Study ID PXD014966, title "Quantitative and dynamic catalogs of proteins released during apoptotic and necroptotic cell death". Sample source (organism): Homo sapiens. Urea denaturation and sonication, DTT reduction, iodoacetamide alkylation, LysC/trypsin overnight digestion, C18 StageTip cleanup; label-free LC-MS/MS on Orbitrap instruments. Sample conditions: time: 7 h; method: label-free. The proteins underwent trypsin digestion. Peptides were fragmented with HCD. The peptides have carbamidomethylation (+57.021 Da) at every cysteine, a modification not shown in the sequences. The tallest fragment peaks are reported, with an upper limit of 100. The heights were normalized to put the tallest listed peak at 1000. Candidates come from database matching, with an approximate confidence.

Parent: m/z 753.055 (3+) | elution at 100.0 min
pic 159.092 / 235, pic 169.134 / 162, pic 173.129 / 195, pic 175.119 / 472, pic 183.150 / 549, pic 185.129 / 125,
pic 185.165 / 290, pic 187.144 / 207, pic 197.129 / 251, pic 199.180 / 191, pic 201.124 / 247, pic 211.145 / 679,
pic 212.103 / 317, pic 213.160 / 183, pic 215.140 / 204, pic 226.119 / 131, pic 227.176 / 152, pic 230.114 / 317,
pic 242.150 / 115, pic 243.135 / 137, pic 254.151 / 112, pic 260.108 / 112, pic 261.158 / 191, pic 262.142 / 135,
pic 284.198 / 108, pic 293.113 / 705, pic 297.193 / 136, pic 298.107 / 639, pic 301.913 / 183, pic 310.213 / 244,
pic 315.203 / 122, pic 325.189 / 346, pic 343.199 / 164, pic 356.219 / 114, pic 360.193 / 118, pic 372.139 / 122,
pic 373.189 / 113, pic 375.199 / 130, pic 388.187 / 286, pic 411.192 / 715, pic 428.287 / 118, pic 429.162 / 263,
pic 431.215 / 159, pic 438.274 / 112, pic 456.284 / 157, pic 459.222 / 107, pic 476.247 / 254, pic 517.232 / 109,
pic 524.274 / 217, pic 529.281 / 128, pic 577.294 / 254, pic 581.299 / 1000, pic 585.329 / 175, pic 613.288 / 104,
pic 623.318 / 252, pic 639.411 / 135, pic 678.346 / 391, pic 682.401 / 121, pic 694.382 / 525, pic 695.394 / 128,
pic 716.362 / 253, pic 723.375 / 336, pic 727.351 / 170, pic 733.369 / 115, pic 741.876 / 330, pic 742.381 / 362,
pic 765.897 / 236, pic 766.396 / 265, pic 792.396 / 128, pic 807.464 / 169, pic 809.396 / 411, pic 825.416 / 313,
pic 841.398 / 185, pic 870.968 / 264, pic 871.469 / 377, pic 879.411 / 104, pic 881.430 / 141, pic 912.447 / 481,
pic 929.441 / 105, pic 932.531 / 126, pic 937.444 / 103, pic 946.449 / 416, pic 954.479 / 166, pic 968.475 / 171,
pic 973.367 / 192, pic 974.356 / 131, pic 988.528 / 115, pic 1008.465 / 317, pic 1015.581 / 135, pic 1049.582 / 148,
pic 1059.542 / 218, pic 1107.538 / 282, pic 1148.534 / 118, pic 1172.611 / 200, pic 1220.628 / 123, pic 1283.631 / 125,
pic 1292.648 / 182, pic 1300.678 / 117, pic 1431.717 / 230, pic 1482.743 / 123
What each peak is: 261.158 y2 +NK, 375.199 y3 +N, 476.247 y4 +T, 623.318 y5 +F, 809.396 y6 +W, 946.449 y7 +H, 1059.542 y8 +I, 1172.611 y9 +L, 1300.678 y10 +Q, 1431.717 y11 +M, 716.362 y11^2+, 765.897 y12^2+ +V, 870.968 y14^2+ +PL, 678.346 y16^3+ +YE, 388.187 b3 +(pyro)-QLY, 517.232 b4 +E, 459.222 y4-NH3, 230.114 y4-NH3^2+, 929.441 y7-NH3, 1283.631 y10-NH3, 197.129 a2, 360.193 a3, 310.213 int PLV, 373.189 int MQL, 682.401 int PLVMQL, 159.092 immonium W, 766.396 y12^2+ iso1, 871.469 y14^2+ iso1
Leading candidate: (pyro)-QLYEPLVMQLIHWFTNNK - 0.99
Formula: C107H157N25O27S
Calculated monoisotopic mass: 2256.1401 Da
Cleavages seen: 14 of 17
Protein match: DNA-dependent protein kinase catalytic subunit (PRKDC, P78527)
Position in protein: 982-999
Species: Homo sapiens
Neutral mass: 2256.143 Da
Stretches of unproven order: Q1-L2, P5-L6, N17-K18